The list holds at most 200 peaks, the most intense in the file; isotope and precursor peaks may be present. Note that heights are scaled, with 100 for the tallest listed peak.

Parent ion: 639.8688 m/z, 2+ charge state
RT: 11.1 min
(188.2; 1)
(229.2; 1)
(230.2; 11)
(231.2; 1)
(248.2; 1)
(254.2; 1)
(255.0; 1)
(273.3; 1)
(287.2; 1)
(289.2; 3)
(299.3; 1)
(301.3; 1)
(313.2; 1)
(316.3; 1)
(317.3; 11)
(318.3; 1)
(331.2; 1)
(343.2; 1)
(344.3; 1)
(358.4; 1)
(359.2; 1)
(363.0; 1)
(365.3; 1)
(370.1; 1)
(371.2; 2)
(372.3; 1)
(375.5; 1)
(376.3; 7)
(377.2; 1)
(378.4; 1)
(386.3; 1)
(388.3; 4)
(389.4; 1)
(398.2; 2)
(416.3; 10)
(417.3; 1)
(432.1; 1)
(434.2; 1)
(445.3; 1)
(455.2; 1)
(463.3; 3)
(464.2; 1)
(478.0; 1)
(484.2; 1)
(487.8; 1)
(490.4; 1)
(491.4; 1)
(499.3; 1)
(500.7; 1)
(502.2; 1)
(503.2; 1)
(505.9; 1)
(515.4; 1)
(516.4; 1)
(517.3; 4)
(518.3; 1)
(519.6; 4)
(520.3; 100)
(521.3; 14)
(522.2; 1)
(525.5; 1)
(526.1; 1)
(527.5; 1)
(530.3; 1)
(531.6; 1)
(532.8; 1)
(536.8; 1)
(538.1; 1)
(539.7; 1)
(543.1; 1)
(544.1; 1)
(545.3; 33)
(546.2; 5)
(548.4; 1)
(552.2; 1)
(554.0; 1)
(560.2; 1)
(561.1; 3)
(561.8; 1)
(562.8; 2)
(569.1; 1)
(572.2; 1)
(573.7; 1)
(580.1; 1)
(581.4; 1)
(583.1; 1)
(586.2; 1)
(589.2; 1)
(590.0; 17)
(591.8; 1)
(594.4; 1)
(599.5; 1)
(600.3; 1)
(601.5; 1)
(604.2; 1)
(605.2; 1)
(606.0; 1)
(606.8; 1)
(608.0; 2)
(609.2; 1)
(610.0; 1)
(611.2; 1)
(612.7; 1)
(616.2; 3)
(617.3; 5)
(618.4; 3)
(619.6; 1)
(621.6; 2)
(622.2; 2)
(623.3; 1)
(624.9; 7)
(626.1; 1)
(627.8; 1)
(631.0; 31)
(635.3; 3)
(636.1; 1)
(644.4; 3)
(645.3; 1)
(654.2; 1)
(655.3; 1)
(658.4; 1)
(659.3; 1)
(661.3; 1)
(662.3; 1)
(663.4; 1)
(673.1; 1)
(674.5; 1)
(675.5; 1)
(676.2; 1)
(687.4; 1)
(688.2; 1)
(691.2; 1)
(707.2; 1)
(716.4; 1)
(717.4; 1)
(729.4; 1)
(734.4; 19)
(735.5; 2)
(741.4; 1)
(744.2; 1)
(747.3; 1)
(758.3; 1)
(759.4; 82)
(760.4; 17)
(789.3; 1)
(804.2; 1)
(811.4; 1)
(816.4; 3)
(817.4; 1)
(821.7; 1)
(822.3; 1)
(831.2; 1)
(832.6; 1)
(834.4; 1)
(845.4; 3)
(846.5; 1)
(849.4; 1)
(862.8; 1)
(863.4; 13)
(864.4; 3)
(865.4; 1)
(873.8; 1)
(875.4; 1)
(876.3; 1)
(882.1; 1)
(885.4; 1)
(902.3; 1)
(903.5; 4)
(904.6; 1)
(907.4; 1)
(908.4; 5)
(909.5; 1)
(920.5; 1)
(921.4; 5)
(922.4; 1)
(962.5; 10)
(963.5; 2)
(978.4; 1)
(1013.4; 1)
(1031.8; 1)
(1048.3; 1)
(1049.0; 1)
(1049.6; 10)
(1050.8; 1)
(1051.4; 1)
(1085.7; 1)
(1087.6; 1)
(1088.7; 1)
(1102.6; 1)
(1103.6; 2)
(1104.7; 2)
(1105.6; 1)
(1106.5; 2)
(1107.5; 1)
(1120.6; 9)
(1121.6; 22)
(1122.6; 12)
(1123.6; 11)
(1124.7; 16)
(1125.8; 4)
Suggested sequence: [+229.1629]-SVEVDGSK[+229.1629], probability 99%
Precursor error: -0.2 ppm
Cleavages seen: 7 of 7
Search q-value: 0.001
Observed mass: 1277.723 Da
Termini: one end was not made by the enzyme
Order not fixed by the main ion series: none
Matched peaks: 289.2 a1, 317.3 b1, 376.3 y1, 377.2 y1 isotope, 388.3 a2, 416.3 b2, 417.3 b2 isotope, 463.3 y2, 464.2 y2 isotope, 517.3 a3, 520.3 y3, 521.3 y3 isotope, 545.3 b3, 546.2 b3 isotope, 617.3 y4-H2O, 631.0 parent-H2O++, 635.3 y4, 644.4 b4, 645.3 b4 isotope, 734.4 y5, 735.5 y5 isotope, 759.4 b5, 760.4 b5 isotope, 816.4 b6, 817.4 b6 isotope, 845.4 y6-H2O, 846.5 y6-H2O isotope, 863.4 y6, 864.4 y6 isotope, 903.5 b7, 904.6 b7 isotope, 962.5 y7, 963.5 y7 isotope

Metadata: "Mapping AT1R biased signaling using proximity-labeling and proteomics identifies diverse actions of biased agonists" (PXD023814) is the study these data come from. This sample is of Homo sapiens origin. The study maps proteins near the angiotensin II type 1 receptor (AT1R) after stimulation with six ligands of different bias (full agonist, partial agonist, G protein-biased and beta-arrestin-biased agonists) at 90 s, 10 min and 60 min, using APEX peroxidase proximity labeling in receptor-overexpressing cells. Biotinylated proteins were enriched and quantified by multiplexed TMT proteomics, with four independent experiments per time point. The digest was prepared with trypsin. Frag. method: CID. Fragments were measured at unit resolution, so match them within 0.5 m/z.